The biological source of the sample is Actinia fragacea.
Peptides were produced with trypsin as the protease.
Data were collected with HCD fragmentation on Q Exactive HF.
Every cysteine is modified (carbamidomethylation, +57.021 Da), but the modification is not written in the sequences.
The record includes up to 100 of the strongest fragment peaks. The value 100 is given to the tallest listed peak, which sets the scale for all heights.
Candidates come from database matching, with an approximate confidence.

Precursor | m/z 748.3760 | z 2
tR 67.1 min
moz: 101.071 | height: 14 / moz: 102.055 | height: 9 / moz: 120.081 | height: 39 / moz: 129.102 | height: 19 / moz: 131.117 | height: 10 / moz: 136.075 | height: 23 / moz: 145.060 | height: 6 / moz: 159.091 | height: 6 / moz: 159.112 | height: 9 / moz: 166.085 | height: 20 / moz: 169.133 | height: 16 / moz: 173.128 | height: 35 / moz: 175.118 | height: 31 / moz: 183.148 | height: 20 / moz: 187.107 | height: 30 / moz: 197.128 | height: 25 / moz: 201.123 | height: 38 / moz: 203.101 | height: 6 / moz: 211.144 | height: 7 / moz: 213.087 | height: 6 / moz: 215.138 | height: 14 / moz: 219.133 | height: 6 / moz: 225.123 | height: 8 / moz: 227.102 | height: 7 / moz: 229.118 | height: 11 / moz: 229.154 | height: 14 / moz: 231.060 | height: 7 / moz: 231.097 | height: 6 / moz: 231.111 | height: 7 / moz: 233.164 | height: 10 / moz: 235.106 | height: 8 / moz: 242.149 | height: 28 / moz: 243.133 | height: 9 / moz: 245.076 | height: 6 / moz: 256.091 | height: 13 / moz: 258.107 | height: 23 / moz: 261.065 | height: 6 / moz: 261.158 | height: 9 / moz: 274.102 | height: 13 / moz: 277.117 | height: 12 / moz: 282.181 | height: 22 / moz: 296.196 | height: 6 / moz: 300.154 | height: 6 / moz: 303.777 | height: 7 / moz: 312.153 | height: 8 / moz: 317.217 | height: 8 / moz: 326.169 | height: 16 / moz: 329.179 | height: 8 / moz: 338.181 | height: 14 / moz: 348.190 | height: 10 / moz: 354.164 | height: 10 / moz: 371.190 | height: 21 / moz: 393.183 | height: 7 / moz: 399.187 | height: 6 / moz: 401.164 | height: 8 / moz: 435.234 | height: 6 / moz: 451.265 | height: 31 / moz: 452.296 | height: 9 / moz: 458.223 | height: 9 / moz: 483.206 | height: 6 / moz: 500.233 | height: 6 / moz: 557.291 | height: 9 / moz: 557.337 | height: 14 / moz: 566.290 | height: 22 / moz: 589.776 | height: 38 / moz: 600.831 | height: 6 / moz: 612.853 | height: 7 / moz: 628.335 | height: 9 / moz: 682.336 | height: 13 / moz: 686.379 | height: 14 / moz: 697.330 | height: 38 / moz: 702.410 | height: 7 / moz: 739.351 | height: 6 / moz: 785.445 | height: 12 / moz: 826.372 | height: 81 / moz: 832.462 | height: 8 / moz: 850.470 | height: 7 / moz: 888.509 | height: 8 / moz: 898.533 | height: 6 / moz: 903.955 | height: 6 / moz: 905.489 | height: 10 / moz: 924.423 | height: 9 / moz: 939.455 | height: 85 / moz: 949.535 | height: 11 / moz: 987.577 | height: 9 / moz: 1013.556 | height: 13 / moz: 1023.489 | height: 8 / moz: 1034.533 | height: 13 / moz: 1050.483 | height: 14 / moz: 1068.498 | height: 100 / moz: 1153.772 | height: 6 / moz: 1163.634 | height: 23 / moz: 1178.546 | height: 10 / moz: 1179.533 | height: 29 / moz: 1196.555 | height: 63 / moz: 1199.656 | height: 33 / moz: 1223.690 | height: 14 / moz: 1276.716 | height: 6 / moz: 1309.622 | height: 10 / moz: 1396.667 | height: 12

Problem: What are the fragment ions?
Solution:
| m/z | ion |
|---|---|
| 175.12 | y1 |
| 338.18 | y2 |
| 451.27 | y3 |
| 566.29 | y4 |
| 697.33 | y5 |
| 826.37 | y6 |
| 939.46 | y7 |
| 1068.50 | y8 |
| 1196.56 | y9 |
| 1396.67 | y11 |
| 187.11 | b2 |
| 557.29 | b5 |
| 1050.48 | y8-H2O |
| 1178.55 | y9-H2O |
| 1179.53 | y9-NH3 |
| 589.78 | y9-H2O++ |
| 282.18 | b3-H2O |
| 159.11 | a2 |
| 173.13 | internal-SI-CO |
| 201.12 | internal-SI |
| 215.14 | internal-EI-CO |
| 225.12 | internal-EI-H2O |
| 229.12 | internal-DI |
| 242.15 | internal-IQ |
| 243.13 | internal-EI |
| 258.11 | internal-QE |
| 329.18 | internal-SIQ |
| 371.19 | internal-IQE |
| 458.22 | internal-SIQE |
| 500.23 | internal-QEIE |
| 101.07 | imm. Q |
| 102.06 | imm. E |
| 136.08 | imm. Y |

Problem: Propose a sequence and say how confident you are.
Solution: VSIQEIEMDIYR
Match confidence: 99%

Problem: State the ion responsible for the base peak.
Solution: The ion y8 gives the peak at m/z 1068.498; it corresponds to the last 8 residues (EIEMDIYR), charge 1+.